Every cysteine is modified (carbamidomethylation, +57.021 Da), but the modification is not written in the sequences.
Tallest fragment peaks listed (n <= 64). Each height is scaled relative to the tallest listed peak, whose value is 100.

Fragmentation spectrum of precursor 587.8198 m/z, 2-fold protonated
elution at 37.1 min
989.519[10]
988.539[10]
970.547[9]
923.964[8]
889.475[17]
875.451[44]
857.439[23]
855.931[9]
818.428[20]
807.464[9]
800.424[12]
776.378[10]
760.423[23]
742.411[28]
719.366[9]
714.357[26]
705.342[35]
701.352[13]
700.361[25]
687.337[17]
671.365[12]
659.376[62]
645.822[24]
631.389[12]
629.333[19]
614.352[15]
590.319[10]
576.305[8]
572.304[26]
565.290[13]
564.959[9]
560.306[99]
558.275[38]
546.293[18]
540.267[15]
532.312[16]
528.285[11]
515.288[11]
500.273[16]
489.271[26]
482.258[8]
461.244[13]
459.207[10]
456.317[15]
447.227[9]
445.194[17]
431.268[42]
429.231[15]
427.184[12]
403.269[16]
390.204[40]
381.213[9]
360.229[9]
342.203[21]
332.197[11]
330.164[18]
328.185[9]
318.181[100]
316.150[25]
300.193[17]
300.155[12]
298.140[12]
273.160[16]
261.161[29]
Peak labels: y3 +LPA at 300.193, b3 +AVF at 318.181, b4 +L at 431.268, b5 +E at 560.306, b6 +V at 659.376, b7 +T at 760.423, b8 +D at 875.451, b9 +L at 988.539, b7-H2O at 742.411, b8-H2O at 857.439, a4 at 403.269, a5 at 532.312, int(VTD-H2O) at 298.140, int(VTD) at 316.150, int(EVT) at 330.164, int(LEV) at 342.203, int(VFL) at 360.229, int(FLE) at 390.204, int(VTDL) at 429.231, int(EVTD) at 445.194, int(VFLE) at 489.271
Candidate: AVFLEVTDLPA
Reliability: 99%
Molecular formula: C55H87N11O17
Monoisotopic mass: 1173.6281 Da
Cleavages seen: 7 of 10
From protein: ABC1 domain protein (MXAN_0725, Q1DED0)
Protein positions: 424-434
Measured neutral mass: 1173.625 Da
Order not fixed by the main ion series: A1-F3, P10-A11

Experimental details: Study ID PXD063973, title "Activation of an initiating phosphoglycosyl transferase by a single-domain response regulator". The biological material was derived from Myxococcus xanthus DK 1622. Sample conditions: strain: DK1622 background; material: cells. Protease for the digest: trypsin. MS2 spectra: HCD, acquired on Orbitrap Exploris 480.